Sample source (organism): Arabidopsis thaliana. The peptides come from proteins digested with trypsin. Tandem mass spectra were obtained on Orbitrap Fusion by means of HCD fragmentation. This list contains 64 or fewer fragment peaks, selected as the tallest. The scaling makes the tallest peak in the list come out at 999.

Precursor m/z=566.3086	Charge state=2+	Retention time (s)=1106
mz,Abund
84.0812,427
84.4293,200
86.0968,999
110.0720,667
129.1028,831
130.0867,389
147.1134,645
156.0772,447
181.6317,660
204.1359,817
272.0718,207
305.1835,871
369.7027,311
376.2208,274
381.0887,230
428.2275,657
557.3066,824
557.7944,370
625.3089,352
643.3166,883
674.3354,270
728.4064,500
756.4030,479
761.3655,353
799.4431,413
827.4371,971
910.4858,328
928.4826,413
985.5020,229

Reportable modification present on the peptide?
Nope.

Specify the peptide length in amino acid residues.
The peptide has 11 residues.

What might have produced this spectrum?
#1 RGVDQSIATGK, probability 99%

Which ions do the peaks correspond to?
  84.0812 Imm-K-NH3
  86.0968 Imm-L/I
  129.1028 y1-H2O+
  130.0867 y1-NH3+
  147.1134 y1+
  204.1359 y2+
  305.1835 y3+
  369.7027 b7-H2O++
  376.2208 y4+
  428.2275 b4+
  557.3066 precursor-H2O++
  557.7944 precursor-NH3++
  625.3089 b6-H2O+
  643.3166 b6+
  728.4064 a7+
  756.4030 b7+
  799.4431 a8+
  827.4371 b8+
  910.4858 b9-H2O+
  928.4826 b9+
  985.5020 b10+

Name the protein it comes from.
Putative ion channel POLLUX-like 1 (At5g02940, Q8VZM7), residues 591 to 601; number of other genes with the same peptide: 3.

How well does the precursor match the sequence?
The error is -1.5 ppm relative to the theoretical m/z of 566.3095.

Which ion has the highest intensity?
Ion: Imm-L/I. m/z: 86.0968. Corresponds to the immonium ion of leucine or isoleucine.

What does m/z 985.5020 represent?
m/z: 985.5020 | Ion: b10+ | Description: the first 10 residues (RGVDQSIATG), charge 1+